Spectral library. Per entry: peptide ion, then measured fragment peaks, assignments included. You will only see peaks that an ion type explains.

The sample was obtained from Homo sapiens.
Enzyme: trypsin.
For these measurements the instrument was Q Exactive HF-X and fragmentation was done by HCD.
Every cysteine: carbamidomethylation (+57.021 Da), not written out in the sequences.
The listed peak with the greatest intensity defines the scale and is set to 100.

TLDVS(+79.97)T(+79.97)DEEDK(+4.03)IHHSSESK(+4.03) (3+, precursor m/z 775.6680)
215.140	89	b2
238.170	47	y2
330.167	100	b3
541.277	22	y5
678.334	46	y6
717.352	18	y12++
815.400	39	y7
816.395	54	y14-H3PO4++
865.391	14	y14++
899.905	29	y15-H3PO4++
928.477	16	y8
949.439	80	y16-H3PO4++
998.432	24	y16++
1006.940	74	y17-H3PO4++
ID confidence: very high, 99%